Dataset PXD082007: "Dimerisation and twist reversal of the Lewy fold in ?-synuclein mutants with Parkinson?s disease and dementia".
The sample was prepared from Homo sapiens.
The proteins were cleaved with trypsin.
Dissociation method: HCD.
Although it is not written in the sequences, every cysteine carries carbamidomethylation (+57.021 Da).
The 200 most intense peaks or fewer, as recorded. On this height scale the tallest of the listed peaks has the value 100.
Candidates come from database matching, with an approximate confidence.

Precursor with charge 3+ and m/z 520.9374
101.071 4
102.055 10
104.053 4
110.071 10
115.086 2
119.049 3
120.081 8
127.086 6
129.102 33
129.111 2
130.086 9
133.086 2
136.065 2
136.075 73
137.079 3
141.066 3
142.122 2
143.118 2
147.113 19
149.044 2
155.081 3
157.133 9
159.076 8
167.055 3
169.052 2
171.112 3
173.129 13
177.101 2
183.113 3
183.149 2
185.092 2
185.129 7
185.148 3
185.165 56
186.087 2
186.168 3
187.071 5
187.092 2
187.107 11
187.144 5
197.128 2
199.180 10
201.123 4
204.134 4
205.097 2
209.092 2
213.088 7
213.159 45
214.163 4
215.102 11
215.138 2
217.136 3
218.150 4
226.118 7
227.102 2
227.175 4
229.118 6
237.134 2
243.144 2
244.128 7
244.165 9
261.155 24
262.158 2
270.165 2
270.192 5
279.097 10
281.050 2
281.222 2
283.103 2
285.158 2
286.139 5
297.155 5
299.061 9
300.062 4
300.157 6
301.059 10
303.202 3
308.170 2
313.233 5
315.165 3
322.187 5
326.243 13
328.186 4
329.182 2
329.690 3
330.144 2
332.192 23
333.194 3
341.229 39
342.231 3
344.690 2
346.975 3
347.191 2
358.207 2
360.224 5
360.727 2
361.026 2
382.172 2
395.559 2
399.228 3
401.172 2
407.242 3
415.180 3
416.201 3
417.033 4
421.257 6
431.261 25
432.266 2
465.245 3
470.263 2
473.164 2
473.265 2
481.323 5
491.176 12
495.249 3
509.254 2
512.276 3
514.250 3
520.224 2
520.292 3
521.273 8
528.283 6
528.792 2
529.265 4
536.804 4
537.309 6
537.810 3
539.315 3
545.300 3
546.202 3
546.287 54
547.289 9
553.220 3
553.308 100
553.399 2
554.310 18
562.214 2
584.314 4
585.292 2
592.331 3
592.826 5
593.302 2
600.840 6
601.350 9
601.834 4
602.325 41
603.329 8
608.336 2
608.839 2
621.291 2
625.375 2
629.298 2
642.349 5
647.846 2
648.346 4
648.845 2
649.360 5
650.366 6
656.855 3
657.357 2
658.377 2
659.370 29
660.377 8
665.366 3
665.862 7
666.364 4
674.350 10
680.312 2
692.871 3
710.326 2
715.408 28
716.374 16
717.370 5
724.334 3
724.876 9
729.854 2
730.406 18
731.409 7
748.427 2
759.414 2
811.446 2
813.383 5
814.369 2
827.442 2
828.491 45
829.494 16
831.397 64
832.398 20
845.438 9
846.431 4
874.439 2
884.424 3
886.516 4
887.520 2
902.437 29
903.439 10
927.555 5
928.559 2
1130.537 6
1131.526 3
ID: RLAPDYDALDVANK
Conf.: confident
Modifications: none
Precursor error: -2.6 ppm
Matched intensity: 54%
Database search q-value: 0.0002
Protein: Large ribosomal subunit protein uL23 (RPL23A, P62750)
Residues: 139-152
Protein's organism: Homo sapiens
Termini: one end was not made by the enzyme
Order taken from the database: R1-L2, P4-D5
Ion assignments: 127.086 = b2-NH3 2+, 129.102 = y1-H2O, 129.111 = a1, 130.086 = y1-NH3, 136.075 = immonium Y, 137.079 = immonium Y isotope, 143.118 = internal VA-CO, 147.113 = y1, 157.133 = internal LA-CO, 159.076 = internal DA-CO, 171.112 = internal VA, 185.092 = internal PD-CO, 185.129 = internal LA, 186.087 = internal AN, 187.071 = internal DA, 187.107 = internal DV-CO, 201.123 = internal LD-CO, 213.088 = internal PD, 215.102 = internal DV, 229.118 = internal LD, 243.144 = y2-H2O, 244.128 = y2-NH3, 261.155 = y2, 262.158 = y2 isotope, 270.192 = b2, 279.097 = internal DY, 285.158 = internal VAN, 286.139 = internal DVA, 300.157 = internal DAL, 313.233 = a3, 315.165 = y3-NH3, 328.186 = internal LDV, 332.192 = y3, 333.194 = y3 isotope, 341.229 = b3, 342.231 = b3 isotope, 415.180 = internal DALD, 416.201 = b7 2+, 421.257 = b4-NH3, 431.261 = y4, 432.266 = y4 isotope, 491.176 = internal PDYD, 529.265 = y5-NH3, 546.287 = y5, 547.289 = y5 isotope, 553.308 = b5, 554.310 = b5 isotope, 562.214 = internal PDYDA, 642.349 = y6-NH3, 659.370 = y6, 660.377 = y6 isotope, 716.374 = b6, 730.406 = y7, 731.409 = y7 isotope, 813.383 = b7-H2O, 814.369 = b7-NH3, 831.397 = b7, 832.398 = b7 isotope, 845.438 = y8, 874.439 = a8, 884.424 = b8-H2O, 902.437 = b8, 903.439 = b8 isotope, 1130.537 = b10